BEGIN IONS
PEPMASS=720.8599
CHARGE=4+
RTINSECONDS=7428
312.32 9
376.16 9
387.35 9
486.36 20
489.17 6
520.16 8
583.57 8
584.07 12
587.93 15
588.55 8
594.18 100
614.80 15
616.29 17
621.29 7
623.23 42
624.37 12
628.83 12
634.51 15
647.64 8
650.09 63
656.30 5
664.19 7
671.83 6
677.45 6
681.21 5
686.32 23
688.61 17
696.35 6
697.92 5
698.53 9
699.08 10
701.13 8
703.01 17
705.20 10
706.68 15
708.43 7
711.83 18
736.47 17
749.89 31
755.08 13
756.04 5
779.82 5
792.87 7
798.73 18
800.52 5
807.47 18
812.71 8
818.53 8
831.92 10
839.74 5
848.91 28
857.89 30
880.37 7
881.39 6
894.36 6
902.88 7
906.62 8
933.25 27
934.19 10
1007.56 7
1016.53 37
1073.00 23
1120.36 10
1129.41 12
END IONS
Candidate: (tmt)-PEC(cam)W(ox)DGEHDIETPYGLLHVVIR (fairly high)
Elemental formula: C126[13C]4H195N32[15N]O39S
Backbone bonds with an ion: 14 of 21
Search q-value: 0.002
Protein match: Protein NDRG4 (Ndrg4, Q8BTG7)
Protein positions: 2-23
Taxon: Mus musculus
What each peak is:
y3+ +VIR	387.35
y4+ +V	486.36
y5+ +H	623.23
y5++	312.32
y6+ +L	736.47
y8+ +GL	906.62
y10++ +PY	584.07
y11++ +T	634.51
y12++ +E	699.08
y17+++	650.09
y18+++ +D	688.61
b3+ +(tmt)-PEC(cam)	616.29
b5+ +W(ox)D	933.25
b8++ +GEH	628.83
b9++ +D	686.32
b11++ +IE	807.47
b12++ +T	857.89
b15++ +PYG	1016.53
b16++ +L	1073.00
b17++ +L	1129.41
b12-H2O++	848.91
b15-H2O++	1007.56
y5+ isotope	624.37
b5+ isotope	934.19

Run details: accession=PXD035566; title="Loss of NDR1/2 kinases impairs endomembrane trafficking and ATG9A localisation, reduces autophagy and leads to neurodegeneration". Sample: Mus musculus. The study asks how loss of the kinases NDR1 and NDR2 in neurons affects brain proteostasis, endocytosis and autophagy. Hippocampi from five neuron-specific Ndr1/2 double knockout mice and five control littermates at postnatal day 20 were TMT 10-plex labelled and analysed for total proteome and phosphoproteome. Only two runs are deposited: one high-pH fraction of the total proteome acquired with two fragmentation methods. Experimental condition: strain: C57BL/6J background; material: hippocampus; time: postnatal day 20; extract: total proteome (phospho-enrichment flow-through), high-pH reversed-phase fraction; tmt mix: 5 control and 5 Ndr1/2 double knockout hippocampi; fraction: high-pH fraction 4. The protease here was trypsin. Mass spectrometer: Orbitrap Eclipse. Fragmentation method: CID. Expect fragment mass errors of up to 0.5 m/z.